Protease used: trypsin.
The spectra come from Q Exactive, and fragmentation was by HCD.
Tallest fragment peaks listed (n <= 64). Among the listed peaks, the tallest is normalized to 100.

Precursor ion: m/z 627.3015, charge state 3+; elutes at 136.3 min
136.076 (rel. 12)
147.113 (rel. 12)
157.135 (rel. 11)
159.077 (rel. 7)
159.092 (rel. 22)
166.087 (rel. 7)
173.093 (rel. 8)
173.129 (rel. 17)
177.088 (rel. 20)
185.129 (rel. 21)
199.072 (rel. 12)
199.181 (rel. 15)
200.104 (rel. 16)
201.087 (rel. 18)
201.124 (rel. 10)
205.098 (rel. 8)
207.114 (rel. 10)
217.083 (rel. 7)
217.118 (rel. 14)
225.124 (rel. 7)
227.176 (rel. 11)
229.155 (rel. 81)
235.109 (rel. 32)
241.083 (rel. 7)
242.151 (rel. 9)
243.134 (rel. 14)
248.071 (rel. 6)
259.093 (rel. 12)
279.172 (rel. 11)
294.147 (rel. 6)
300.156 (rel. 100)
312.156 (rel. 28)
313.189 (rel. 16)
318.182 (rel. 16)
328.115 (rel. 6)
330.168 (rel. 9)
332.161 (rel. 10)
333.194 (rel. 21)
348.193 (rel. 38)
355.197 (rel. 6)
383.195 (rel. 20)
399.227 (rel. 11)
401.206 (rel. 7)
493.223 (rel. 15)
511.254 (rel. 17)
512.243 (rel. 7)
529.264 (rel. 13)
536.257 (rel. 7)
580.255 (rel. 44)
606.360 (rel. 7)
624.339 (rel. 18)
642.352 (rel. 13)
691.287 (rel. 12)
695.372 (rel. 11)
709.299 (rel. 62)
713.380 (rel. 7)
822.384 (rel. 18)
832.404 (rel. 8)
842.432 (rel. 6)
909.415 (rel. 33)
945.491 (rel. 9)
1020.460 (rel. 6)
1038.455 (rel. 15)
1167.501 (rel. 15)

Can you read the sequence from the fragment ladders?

The uncharged mass of the precursor at m/z 627.3015 (3+) is 1878.883 Da.

Start at 19.018 (water plus a proton) and follow the y series from the C-terminus:
y1 147.113: +128.095 = K
y2 333.194: +186.081 = W
y3 493.223: +160.029 = C(+57.02)
y4 580.255: +87.032 = S
y5 709.299: +129.044 = E
y6 822.384: +113.085 = L/I
y7 909.415: +87.031 = S
y8 1038.455: +129.040 = E
y9 1167.501: +129.046 = E
End of the y ladder to MH+: 712.39 = an unread stretch

Here is the b series, read from the N-terminus and starting from a proton (1.007):
b2 217.083: +216.076 = perhaps D + T, or E + S (order unknown)
b3 330.168: +113.085 = L/I
b4 401.206: +71.038 = A
b5 529.264: +128.058 = Q
b6 642.352: +113.088 = L/I
b7 713.380: +71.028 = A
b8 842.432: +129.052 = E

Partial sequence: [216.076]LAQLAEESLESC(cam)WK. Read L as L or I.

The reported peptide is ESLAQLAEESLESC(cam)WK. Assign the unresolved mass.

ES weighs 216.075, for the gap of 216.076.
The peptide's calculated mass is 1878.867 Da.

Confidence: almost certain
Peak assignments: [(709.299, "y5"), (580.255, "y4"), (909.415, "y7"), (312.156, "b3-18"), (159.092, "imm(W)"), (333.194, "y2"), (185.129, "internal-LA"), (383.195, "b4-18"), (822.384, "y6"), (201.087, "internal-AE"), (624.339, "b6-18"), (173.129, "internal-SL-28"), (511.254, "b5-18"), (313.189, "internal-LAQ"), (200.104, "internal-AQ"), (493.223, "y3"), (1038.455, "y8"), (1167.501, "y9"), (243.134, "internal-LE"), (529.264, "b5"), (642.352, "b6"), (259.093, "internal-EE"), (147.113, "y1"), (691.287, "y5-18"), (199.072, "b2-18"), (695.372, "b7-18"), (157.135, "internal-LA-28"), (201.124, "internal-SL"), (330.168, "b3"), (242.151, "internal-QL"), (832.404, "y14(2+)"), (173.093, "internal-AE-28"), (512.243, "b5-17"), (217.083, "b2"), (713.380, "b7"), (401.206, "b4"), (241.083, "internal-EE-18"), (225.124, "internal-LE-18"), (842.432, "b8"), (248.071, "internal-SC(cam)"), (1020.460, "y8-18")]